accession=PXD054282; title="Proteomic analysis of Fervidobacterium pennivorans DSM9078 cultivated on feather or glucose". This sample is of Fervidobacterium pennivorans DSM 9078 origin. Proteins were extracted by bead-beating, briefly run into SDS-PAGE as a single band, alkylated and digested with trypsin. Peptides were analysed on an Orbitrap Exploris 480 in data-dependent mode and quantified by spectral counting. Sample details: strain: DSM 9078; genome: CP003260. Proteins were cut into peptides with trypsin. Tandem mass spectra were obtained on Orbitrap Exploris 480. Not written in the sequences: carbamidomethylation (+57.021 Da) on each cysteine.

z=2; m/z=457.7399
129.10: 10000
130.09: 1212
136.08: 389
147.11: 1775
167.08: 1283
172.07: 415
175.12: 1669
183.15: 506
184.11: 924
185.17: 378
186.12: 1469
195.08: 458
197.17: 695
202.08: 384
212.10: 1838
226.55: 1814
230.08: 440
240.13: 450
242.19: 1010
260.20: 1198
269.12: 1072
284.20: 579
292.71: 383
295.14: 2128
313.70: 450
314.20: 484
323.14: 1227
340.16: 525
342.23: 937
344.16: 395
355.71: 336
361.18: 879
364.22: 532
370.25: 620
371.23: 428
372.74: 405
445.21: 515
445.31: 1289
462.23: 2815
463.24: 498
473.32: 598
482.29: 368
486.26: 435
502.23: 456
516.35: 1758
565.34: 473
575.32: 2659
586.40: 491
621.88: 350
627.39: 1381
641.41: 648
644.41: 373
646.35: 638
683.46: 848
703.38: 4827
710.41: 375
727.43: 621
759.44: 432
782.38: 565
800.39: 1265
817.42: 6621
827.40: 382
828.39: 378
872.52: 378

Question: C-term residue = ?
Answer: R = arginine.

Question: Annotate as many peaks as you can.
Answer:
- 175.12: y1
- 184.11: a2
- 195.08: b2-NH3
- 212.10: b2
- 269.12: b3
- 323.14: b4-NH3
- 340.16: b4
- 344.16: y3-NH3
- 361.18: y3
- 445.21: y4-NH3
- 462.23: y4
- 575.32: y5
- 646.35: y6
- 703.38: y7
- 800.39: y8-NH3
- 817.42: y8

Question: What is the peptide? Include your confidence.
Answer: PNGAITGER (almost certain)

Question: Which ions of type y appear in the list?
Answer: y1, y3, y4, y5, y6, y7 and y8.

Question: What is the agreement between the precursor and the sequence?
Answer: Against the calculated m/z of 457.7381, the error is +3.8 ppm.

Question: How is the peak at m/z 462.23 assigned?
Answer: The ion observed at m/z 462.23 is y4. It represents the last 4 residues (TGER), charge 1+.

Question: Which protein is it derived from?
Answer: NADH:ubiquinone oxidoreductase, NADH-binding (51 kD) subunit (Ferpe_0861, H9UBT2), residues 596 to 604.